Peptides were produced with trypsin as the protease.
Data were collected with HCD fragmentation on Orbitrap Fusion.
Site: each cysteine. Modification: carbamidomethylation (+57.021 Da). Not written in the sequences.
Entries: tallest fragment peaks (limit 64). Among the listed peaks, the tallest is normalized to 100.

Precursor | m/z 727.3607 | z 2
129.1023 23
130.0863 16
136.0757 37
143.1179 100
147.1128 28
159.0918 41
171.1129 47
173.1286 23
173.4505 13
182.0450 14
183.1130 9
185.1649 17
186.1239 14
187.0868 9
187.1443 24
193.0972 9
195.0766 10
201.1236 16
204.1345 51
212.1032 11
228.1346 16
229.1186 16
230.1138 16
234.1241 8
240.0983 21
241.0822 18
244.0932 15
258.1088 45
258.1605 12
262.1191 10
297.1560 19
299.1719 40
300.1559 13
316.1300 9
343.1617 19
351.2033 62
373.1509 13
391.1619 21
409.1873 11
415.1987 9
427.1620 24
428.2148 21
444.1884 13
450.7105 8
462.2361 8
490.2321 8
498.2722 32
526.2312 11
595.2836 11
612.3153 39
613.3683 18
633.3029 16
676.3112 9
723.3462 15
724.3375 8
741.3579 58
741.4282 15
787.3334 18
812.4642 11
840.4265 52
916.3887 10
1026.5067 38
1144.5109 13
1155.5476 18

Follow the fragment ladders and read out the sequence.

Precursor m/z = 727.3607, charge = 2+, neutral mass = 1452.707 Da.

Stepping through the y ions from the C-terminus, beginning from water plus a proton (19.018):
y1 147.1128: +128.0950 = K
y2 204.1345: +57.0217 = G
y3 351.2033: +147.0688 = F
y4 498.2722: +147.0689 = F
y5 612.3153: +114.0431 = N
y6 741.3579: +129.0426 = E
y7 840.4265: +99.0686 = V
y8 1026.5067: +186.0802 = W
y9 1155.5476: +129.0409 = E
Going from the last y ion to the whole peptide (MH+): 298.17 = a gap, not read here

b ions read from the N-terminal end; the starting point is a proton (1.007):
b2 171.1129: +170.1056 = possibly A + V, or G + L/I (order not shown)
b3 299.1719: +128.0590 = Q
b4 428.2148: +129.0429 = E

Partial sequence: <170.1056>QEWVENFFGK.

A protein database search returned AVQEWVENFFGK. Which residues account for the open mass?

AV weighs 170.106, for the gap of 170.1056.
Whole peptide: calculated 1452.704 Da, measured 1452.707.

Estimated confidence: 99%
Peak identities:
129.1023,y1-H2O
130.0863,y1-NH3
143.1179,a2
147.1128,y1
159.0918,Imm-W
171.1129,b2
186.1239,y2-H2O
201.1236,internal-VE-CO
204.1345,y2
228.1346,internal-VQ
229.1186,internal-VE
230.1138,internal-QE-CO
234.1241,internal-NF-CO
240.0983,internal-QE-H2O
244.0932,internal-EN
258.1088,internal-QE
262.1191,internal-NF
299.1719,b3
316.1300,internal-EW
343.1617,internal-VEN
351.2033,y3
373.1509,internal-ENF-H2O
391.1619,internal-ENF
409.1873,internal-NFF
415.1987,internal-EWV
428.2148,b4
444.1884,internal-QEW
490.2321,internal-VENF
498.2722,y4
595.2836,y5-NH3
612.3153,y5
633.3029,y10-H2O++
723.3462,y6-H2O
724.3375,y6-NH3
741.3579,y6
840.4265,y7
1026.5067,y8
1155.5476,y9